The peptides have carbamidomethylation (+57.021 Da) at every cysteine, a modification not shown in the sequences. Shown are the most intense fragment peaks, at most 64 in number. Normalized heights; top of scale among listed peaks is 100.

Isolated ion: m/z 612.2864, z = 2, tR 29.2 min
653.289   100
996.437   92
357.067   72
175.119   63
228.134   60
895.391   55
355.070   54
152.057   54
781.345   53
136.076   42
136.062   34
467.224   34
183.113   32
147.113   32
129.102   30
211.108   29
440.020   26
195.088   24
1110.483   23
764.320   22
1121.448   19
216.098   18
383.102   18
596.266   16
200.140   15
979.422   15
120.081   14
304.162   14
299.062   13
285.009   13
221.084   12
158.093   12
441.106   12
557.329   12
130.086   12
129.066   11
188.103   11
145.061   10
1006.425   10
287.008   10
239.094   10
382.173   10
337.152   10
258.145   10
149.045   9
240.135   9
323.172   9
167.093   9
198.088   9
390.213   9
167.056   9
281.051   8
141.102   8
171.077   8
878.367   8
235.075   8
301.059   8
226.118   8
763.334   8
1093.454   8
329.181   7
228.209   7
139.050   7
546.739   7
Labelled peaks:
imm(Y): 136.076
y1-NH3: 158.093
y1: 175.119
int. NT-CO: 188.103
int. NT-H2O: 198.088
a2: 200.140
b2-NH3: 211.108
int. NT: 216.098
b2: 228.134
y2: 304.162
b3: 329.181
y6-H2O^2: 382.173
y3: 467.224
y9-H2O^2: 546.739
y4: 596.266
y5: 653.289
y6-H2O: 763.334
y6-NH3: 764.320
y6: 781.345
y7-NH3: 878.367
y7: 895.391
y8-NH3: 979.422
y8: 996.437
y9-NH3: 1093.454
y9: 1110.483
Best match: LNTNQGEYER (confident)
Share of listed intensity explained: 52%; Cleavages seen: 9 of 9; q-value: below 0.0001; Source protein: Tetratricopeptide repeat protein 14 (TTC14, Q96N46); Taxon: Homo sapiens; Neutral mass: 1222.558 Da

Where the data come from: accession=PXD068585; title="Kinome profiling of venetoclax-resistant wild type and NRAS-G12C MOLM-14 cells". The origin of the sample is Homo sapiens. Sample conditions: strain: MOLM-14; material: cells; genotype: NRAS G12C; extract: multiplexed kinase inhibitor bead enrichment. The digestion used trypsin. Run on Q Exactive HF, fragmented with HCD.